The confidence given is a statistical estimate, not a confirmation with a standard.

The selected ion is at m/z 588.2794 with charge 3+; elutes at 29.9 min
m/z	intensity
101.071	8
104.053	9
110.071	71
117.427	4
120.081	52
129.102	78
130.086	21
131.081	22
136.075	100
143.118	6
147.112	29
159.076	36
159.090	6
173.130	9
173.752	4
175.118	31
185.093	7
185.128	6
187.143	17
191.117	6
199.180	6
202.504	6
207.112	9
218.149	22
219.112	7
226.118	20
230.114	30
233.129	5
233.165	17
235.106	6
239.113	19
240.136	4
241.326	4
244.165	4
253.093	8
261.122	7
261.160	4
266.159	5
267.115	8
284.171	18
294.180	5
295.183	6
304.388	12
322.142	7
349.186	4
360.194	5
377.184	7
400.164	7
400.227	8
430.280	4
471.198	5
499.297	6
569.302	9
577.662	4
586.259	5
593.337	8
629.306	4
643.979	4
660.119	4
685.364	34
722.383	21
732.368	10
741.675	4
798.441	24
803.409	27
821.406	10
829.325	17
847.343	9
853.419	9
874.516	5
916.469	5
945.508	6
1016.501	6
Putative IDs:
1. DHFASMGTIAYADVHK [confident]
Molecular formula: C78H115N21O24S
Matched intensity: 46%
Cleavages seen: 9 of 15
From protein: RRM domain-containing protein (PCOR1329_LOCUS31223, A0ABN9SPA7)
Position in protein: 255-270
Residues the ladder does not order: D1-H2, S5-T8, A12-V14
Fragment ions: 147.112 -> y1 | 284.171 -> y2 | 569.302 -> y5 | 732.368 -> y6 | 803.409 -> y7 | 253.093 -> b2 | 400.164 -> b3 | 471.198 -> b4 | 847.343 -> b8 | 129.102 -> y1-H2O | 130.086 -> y1-NH3 | 266.159 -> y2-H2O | 829.325 -> b8-H2O | 104.053 -> imm. M | 110.071 -> imm. H | 120.081 -> imm. F | 136.075 -> imm. Y

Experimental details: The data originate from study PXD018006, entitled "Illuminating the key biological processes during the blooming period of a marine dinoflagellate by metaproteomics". The sample is from Prorocentrum donghaiense. Metaproteomic comparison of field-collected cells of the bloom-forming marine dinoflagellate Prorocentrum donghaiense at non-bloom, mid-bloom and late-bloom stages, asking how high biomass growth is sustained under low CO2 and inorganic nutrients. The deposited runs appear to be high-pH fractions of peptide samples. The sample: material: cells (field phytoplankton); setting: coastal sea, dinoflagellate bloom area; extract: tryptic peptides, high-pH reversed-phase fraction. Digestion enzyme: trypsin. Note that the data were acquired on Q Exactive HF with HCD fragmentation.